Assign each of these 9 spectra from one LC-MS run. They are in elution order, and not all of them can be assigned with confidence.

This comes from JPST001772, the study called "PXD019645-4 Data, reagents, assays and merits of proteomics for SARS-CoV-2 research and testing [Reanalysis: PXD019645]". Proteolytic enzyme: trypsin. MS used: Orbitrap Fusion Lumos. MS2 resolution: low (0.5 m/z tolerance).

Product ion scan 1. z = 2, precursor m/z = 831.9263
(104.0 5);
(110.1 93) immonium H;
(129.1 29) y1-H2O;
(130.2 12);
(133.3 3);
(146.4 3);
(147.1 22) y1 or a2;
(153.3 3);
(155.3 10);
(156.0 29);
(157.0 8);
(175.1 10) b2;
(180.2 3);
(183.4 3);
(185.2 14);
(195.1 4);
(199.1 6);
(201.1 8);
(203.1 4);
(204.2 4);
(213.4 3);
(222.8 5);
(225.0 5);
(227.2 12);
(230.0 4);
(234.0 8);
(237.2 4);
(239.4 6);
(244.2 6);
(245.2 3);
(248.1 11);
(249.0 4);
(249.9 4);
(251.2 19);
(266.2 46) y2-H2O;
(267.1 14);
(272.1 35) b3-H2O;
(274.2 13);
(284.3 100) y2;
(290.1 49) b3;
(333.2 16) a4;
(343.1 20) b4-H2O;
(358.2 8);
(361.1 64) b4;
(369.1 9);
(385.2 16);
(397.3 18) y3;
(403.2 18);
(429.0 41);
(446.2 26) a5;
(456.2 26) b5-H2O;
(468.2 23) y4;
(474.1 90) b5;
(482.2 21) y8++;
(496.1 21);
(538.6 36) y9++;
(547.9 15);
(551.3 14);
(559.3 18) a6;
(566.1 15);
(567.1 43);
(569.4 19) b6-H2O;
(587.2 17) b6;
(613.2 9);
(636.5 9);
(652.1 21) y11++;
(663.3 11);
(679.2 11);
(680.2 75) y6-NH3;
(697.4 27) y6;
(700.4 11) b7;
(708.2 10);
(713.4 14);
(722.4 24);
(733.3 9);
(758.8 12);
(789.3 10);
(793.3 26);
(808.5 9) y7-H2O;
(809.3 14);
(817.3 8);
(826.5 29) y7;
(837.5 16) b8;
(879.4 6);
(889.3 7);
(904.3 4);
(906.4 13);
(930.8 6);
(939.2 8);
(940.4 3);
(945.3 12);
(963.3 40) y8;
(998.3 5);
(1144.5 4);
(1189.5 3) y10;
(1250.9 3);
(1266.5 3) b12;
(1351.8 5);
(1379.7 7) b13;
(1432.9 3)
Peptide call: SSDALLLHENDAIHK
Posterior probability: 99%
Could also be: nothing close
Mass error: +0.5 ppm | Bonds covered: 11 of 14 | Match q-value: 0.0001 | Precursor neutral mass: 1661.838 Da | Stretches of unproven order: N10-D11, H14-K15

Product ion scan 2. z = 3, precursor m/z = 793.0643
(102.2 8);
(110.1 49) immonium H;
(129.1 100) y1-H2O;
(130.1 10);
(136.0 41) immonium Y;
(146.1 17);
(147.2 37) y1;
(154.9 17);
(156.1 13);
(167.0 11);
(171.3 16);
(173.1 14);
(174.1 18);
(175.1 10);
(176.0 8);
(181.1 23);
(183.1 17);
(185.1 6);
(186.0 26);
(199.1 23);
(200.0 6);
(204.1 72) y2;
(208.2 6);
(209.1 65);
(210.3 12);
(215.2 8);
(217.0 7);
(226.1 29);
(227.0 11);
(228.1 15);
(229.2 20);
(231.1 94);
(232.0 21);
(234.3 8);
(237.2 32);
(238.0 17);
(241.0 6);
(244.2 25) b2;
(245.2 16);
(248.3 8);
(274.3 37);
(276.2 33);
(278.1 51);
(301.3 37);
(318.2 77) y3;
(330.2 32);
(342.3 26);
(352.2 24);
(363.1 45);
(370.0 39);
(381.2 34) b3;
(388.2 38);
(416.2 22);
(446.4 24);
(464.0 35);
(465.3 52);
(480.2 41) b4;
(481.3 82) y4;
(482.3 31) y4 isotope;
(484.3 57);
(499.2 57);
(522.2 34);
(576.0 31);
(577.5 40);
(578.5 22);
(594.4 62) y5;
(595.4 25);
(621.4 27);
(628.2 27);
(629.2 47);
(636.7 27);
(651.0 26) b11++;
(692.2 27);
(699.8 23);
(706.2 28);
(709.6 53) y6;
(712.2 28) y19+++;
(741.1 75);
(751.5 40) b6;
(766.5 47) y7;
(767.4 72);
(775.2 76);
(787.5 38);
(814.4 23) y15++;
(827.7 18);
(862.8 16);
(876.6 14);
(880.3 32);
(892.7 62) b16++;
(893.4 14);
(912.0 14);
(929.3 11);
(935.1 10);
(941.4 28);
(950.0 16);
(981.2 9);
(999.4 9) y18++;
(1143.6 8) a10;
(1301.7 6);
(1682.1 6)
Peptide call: DKHVDRPPPEEPTIGDIYNGK
Posterior probability: 99%
Could also be: nothing close
Mass error: +0.0 ppm | Bonds covered: 12 of 20 | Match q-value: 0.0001 | Precursor neutral mass: 2376.171 Da | Stretches of unproven order: D1-K2, D5-R6, P7-E11, P12-I14

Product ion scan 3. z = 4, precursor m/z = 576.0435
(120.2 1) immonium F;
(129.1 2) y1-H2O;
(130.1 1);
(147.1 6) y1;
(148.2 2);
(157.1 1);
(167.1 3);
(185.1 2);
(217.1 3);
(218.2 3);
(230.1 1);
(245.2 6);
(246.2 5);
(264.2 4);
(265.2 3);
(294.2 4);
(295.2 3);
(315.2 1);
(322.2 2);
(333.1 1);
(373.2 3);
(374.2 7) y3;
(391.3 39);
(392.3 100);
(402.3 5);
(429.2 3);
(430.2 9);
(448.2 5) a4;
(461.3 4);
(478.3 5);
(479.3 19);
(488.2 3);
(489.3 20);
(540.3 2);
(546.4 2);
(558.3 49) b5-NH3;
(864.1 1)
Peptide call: VDNFVANHLATHTWSPHLNK
Posterior probability: 60%
Could also be: nothing close
Precursor neutral mass: 2300.145 Da

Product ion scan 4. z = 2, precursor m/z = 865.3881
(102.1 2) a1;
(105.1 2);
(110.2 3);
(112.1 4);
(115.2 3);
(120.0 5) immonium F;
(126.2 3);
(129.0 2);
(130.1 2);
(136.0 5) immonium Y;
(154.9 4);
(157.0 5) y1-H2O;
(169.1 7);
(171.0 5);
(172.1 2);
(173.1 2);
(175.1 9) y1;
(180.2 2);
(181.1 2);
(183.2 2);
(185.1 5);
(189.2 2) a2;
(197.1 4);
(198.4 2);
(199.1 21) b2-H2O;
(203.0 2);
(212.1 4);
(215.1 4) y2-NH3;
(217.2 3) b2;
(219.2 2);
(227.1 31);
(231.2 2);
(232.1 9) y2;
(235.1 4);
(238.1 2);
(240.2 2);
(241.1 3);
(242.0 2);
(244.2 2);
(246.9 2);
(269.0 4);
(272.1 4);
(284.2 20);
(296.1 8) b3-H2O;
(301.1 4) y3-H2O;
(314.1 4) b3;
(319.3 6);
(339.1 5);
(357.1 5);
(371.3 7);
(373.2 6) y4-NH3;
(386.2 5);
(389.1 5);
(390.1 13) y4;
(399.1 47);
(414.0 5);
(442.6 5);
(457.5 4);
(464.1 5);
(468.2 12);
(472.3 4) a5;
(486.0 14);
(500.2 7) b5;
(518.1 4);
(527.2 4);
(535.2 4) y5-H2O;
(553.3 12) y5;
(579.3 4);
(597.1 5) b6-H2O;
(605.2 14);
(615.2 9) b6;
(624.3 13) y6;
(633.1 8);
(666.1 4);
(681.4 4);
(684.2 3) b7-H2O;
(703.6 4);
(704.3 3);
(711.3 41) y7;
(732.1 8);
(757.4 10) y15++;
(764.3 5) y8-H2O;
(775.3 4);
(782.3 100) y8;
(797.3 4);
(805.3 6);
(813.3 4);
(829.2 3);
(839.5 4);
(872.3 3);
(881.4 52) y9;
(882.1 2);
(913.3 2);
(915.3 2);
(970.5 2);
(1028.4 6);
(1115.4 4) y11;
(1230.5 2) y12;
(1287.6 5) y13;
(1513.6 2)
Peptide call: ESPEGDSFVASAYASGR
Posterior probability: 99%
Could also be: nothing close
Mass error: +1.5 ppm | Bonds covered: 13 of 16 | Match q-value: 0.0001 | Precursor neutral mass: 1728.762 Da | Stretches of unproven order: E1-S2, S7-F8, A14-S15

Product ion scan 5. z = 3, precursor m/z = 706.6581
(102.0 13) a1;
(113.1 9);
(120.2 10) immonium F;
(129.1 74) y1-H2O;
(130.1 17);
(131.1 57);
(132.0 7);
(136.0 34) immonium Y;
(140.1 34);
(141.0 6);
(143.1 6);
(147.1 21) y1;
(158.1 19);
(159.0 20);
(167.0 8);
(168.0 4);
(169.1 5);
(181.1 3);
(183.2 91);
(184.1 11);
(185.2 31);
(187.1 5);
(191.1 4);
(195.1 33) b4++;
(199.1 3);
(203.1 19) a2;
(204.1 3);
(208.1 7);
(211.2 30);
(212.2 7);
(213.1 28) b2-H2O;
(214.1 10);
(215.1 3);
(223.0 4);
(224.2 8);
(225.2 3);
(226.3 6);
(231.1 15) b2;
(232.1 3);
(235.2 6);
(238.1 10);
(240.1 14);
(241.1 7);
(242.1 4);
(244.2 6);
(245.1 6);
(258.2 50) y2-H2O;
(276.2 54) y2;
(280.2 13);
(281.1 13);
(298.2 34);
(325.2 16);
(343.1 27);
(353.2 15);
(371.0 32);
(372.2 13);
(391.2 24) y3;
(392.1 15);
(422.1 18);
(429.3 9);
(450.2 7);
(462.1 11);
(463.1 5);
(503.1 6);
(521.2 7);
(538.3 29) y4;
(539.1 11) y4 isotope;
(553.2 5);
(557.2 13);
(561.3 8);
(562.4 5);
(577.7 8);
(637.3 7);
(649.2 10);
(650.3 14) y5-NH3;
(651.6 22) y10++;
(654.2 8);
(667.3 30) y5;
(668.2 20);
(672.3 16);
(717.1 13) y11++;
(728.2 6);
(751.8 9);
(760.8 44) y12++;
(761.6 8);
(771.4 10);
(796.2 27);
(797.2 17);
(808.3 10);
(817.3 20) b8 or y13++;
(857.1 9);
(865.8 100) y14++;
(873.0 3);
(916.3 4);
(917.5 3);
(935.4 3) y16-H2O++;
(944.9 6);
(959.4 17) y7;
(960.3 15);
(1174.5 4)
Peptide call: ETGTPISMKDVYEEFDEK
Posterior probability: 99%
Could also be: nothing close
Mass error: +0.7 ppm | Bonds covered: 11 of 17 | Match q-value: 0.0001 | Precursor neutral mass: 2116.952 Da | Stretches of unproven order: E1-T2, G3-T4, P5-I6, K9-V11, Y12-E13

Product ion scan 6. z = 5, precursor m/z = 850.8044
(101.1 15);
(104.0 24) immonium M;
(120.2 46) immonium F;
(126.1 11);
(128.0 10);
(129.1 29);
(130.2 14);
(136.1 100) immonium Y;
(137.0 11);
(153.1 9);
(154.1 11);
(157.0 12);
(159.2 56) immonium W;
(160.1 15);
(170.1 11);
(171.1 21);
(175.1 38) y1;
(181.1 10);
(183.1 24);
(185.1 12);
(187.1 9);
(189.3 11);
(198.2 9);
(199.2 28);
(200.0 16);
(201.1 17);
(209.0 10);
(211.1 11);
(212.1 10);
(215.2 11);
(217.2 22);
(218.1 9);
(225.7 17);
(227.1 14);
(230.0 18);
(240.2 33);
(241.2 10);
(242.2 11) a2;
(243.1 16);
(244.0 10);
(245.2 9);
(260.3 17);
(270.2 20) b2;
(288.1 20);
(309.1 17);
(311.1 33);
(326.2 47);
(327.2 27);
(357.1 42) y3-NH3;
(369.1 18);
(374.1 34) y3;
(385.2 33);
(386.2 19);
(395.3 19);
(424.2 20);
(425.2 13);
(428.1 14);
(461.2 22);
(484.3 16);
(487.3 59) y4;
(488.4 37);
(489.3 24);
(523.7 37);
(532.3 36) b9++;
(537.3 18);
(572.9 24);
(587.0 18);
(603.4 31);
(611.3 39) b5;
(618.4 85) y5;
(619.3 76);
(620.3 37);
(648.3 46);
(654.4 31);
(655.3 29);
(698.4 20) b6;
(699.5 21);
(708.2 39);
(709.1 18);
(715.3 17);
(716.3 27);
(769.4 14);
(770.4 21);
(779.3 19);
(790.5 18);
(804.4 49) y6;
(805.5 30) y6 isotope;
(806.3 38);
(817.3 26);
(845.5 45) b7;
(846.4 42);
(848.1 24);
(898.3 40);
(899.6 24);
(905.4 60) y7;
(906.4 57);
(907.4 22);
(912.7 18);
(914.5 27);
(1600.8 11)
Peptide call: LRPEDSFMSVYPMQTEHHQTPLDYNTQVTWMLAQR
Posterior probability: 90%
Could also be: nothing close
Mass error: +0.9 ppm | Bonds covered: 11 of 34 | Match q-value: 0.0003 | Precursor neutral mass: 4248.986 Da | Stretches of unproven order: L1-R2, P3-D5, M8-S9, V10-V28, A33-Q34

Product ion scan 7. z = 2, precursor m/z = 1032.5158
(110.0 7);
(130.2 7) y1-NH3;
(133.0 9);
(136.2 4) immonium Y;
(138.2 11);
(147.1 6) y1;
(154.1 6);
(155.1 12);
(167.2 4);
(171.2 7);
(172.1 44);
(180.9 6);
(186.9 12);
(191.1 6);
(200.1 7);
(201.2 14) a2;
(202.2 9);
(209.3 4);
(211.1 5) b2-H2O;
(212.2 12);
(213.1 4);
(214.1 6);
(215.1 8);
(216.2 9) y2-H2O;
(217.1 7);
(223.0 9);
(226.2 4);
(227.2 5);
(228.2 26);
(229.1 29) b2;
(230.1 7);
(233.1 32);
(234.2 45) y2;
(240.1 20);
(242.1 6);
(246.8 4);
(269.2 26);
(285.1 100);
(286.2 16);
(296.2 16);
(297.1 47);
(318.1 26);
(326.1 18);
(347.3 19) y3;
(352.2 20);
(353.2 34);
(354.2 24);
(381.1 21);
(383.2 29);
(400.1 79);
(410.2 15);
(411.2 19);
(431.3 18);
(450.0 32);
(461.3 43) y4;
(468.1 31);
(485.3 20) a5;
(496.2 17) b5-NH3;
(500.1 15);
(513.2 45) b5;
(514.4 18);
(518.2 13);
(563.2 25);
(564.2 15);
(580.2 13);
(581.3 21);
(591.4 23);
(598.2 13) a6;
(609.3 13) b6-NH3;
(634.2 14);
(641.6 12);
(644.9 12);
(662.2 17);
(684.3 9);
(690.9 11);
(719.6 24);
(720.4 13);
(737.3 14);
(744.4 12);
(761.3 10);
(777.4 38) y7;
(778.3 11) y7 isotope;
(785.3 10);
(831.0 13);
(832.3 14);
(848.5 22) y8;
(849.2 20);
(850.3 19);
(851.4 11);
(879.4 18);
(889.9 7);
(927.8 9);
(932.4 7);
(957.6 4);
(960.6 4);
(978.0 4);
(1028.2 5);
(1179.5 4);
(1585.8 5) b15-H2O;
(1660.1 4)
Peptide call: LDINGLPYGLC(+57.02)AGC(+57.02)VNLSK
Posterior probability: 99%
Could also be: nothing close
Mass error: -0.5 ppm | Bonds covered: 8 of 18 | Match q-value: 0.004 | Precursor neutral mass: 2063.017 Da | Stretches of unproven order: L1-D2, I3-G5, L6-C11, G13-V15

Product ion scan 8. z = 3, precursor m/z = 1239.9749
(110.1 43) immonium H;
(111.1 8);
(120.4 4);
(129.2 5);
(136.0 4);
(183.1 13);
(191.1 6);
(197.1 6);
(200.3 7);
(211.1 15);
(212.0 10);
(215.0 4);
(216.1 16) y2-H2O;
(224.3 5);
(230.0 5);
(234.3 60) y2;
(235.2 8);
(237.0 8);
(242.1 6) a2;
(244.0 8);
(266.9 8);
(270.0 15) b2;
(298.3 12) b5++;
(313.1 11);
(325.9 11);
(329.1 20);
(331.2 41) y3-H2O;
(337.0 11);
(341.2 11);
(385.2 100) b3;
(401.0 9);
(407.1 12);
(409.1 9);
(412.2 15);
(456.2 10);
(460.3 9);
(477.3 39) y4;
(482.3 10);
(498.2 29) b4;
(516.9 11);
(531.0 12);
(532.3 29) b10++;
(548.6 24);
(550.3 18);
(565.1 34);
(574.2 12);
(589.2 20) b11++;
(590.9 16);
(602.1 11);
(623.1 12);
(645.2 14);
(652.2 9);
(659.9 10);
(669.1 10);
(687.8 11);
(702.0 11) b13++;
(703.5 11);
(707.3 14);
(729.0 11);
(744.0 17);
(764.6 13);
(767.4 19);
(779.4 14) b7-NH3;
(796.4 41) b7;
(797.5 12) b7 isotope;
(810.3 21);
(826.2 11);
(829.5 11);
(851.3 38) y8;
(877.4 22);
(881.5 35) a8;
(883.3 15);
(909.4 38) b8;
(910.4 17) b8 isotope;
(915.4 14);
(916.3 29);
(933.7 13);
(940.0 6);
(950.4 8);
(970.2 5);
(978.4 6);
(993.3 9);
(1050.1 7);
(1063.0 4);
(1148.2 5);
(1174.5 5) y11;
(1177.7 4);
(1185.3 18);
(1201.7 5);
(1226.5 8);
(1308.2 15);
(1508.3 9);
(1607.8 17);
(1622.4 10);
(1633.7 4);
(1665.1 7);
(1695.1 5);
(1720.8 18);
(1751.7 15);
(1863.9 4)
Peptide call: RLDLPSNLPGLILTSEHC(+57.02)NEGVQLPLSSLSQDSK
Posterior probability: 99%
Could also be: nothing close
Mass error: -0.4 ppm | Bonds covered: 13 of 33 | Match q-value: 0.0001 | Precursor neutral mass: 3716.903 Da | Stretches of unproven order: R1-L2, S6-N7, P9-G10, T14-Q23, L24-L26, S27-S30, Q31-D32, S33-K34

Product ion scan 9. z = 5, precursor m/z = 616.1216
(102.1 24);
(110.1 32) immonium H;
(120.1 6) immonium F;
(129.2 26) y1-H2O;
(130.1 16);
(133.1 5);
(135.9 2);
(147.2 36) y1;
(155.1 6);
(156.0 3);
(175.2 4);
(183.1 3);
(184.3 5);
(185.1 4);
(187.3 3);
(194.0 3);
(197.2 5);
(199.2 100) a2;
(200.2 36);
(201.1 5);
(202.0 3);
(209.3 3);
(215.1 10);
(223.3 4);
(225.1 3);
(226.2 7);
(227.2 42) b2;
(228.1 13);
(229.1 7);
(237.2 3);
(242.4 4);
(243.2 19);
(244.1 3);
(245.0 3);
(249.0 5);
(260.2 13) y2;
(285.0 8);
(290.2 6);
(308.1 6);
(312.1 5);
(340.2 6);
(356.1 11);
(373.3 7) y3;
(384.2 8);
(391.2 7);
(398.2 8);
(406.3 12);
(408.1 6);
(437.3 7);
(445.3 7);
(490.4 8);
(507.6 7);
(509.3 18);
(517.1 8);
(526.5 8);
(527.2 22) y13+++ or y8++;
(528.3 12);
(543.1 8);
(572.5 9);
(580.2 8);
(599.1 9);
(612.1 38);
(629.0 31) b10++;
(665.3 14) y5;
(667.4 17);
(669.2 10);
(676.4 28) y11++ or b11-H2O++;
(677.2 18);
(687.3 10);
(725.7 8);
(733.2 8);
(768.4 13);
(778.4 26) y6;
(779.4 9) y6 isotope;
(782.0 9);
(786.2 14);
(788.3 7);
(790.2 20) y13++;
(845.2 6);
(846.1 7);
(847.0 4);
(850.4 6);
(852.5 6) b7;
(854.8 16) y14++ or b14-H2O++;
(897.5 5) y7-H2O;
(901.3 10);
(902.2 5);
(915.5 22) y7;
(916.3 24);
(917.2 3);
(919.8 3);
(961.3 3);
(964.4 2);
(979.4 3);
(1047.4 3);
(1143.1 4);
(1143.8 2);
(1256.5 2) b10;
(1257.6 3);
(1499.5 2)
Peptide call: LLELFHVC(+57.02)EDLENIEGLHHLYEIIK
Posterior probability: 99%
Could also be: nothing close
Mass error: -0.8 ppm | Bonds covered: 10 of 24 | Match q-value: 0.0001 | Precursor neutral mass: 3075.572 Da | Stretches of unproven order: E3-V7, C8-D10, L11-E12, N13-H18, Y21-E22